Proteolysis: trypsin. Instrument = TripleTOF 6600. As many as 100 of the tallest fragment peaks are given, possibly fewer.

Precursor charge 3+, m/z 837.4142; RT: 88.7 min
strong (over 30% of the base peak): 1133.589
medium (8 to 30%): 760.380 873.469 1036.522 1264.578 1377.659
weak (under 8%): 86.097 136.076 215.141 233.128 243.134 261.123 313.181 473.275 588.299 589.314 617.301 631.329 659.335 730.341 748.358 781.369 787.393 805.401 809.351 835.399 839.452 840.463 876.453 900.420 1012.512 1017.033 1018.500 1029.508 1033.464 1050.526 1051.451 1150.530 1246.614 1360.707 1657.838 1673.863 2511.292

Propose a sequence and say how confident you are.
IELSSSMSTDVNLPYITADATGPK (confidence 99%)

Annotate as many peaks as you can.
473.275: y(5)
588.299: y(6)
659.335: y(7)
760.380: y(8)
873.469: y(9)
1036.522: y(10)
1133.589: y(11)
1360.707: y(13)
243.134: b(2)
748.358: b(7)
835.399: b(8)
1051.451: b(10)
1150.530: b(11)
1264.578: b(12)
1377.659: b(13)
1018.500: y(10)-H2O
1657.838: y(16)-H2O
730.341: b(7)-H2O
1033.464: b(10)-H2O
215.141: a(2)
233.128: int PY-CO
261.123: int PY
86.097: imm L/I
136.076: imm Y

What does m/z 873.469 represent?
mz=873.469; ion=y(9); description=the last 9 residues (ITADATGPK), charge 1+

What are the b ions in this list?
b2, b7, b8, b10, b11, b12 and b13.